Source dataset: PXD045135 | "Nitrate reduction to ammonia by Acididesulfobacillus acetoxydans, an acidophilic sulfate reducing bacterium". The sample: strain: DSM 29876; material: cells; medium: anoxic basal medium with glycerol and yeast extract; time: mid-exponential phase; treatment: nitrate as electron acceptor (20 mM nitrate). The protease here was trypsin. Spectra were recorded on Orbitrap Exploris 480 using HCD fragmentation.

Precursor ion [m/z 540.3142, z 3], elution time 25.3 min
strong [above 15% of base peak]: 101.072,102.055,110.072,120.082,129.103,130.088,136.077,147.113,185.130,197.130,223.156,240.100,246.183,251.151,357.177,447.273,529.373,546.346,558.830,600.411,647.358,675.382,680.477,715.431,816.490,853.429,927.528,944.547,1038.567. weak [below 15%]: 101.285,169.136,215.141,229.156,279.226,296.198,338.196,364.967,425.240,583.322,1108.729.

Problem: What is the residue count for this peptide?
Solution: The peptide has 15 residues.

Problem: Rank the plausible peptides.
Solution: HIPVVEQTDAGLLVK - 99%

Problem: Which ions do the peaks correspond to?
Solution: 251.151 -> b2+, 447.273 -> b4+, 223.156 -> a2+, 129.103 -> y1-H2O+, 110.072 -> imm(H), 546.346 -> b5+, 102.055 -> imm(E), 715.431 -> y7+, 101.072 -> imm(Q), 816.490 -> y8+, 147.113 -> y1+, 529.373 -> y5+, 675.382 -> b6+, 600.411 -> y6+, 246.183 -> y2+, 927.528 -> y9-NH3+, 944.547 -> y9+, 357.177 -> internal VEQ, 130.088 -> y1-NH3+, 197.130 -> internal PV, 296.198 -> internal PVV, 338.196 -> b6++, 229.156 -> y2-NH3+, 425.240 -> internal PVVE, 169.136 -> internal PV-CO

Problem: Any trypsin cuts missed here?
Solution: It has none.

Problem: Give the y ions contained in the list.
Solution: y1, y2, y5, y6, y7, y8 and y9.